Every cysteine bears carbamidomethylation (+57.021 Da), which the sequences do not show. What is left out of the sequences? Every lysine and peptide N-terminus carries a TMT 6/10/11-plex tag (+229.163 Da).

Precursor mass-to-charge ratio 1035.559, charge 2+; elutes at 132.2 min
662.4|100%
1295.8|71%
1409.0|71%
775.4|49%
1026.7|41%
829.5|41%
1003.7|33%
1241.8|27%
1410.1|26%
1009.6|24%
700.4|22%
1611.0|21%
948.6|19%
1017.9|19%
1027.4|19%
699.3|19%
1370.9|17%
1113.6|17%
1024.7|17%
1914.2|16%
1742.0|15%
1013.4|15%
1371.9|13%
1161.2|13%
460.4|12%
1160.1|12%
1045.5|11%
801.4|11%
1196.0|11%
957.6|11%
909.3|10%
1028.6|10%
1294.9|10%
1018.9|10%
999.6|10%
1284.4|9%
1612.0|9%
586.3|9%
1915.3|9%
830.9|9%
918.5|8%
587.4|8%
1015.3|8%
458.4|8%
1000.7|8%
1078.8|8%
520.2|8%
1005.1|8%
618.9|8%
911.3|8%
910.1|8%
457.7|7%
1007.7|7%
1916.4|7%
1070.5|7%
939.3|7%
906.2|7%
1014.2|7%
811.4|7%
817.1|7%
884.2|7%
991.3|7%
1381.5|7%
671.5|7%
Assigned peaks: 520.2: y4; 829.5: y7; 957.6: y8; 1070.5: y9; 1295.8: y11; 1409.0: y12; 1611.0: y14; 1742.0: y15; 460.4: b2; 662.4: b4; 775.4: b5; 1113.6: b8; 1241.8: b9; 811.4: y7-18; 1026.7: parent-18^2+; 1410.1: y12 iso1; 1612.0: y14 iso1
Ranked matches: {"VMSDLPQLQPLVEESR": "99%"}
Explained intensity: 50% | Protein: Exocyst complex component Sec8 (PAPYR_999, A0ABQ8UZY6) | Position in protein: 1034-1049 | Protein's organism: Paratrimastix pyriformis

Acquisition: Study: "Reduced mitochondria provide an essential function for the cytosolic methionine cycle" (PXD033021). The sample comes from Paratrimastix pyriformis. The proteins underwent trypsin digestion. Instrument: Orbitrap Fusion, CID. The fragment scans are low resolution (about ±0.5 m/z).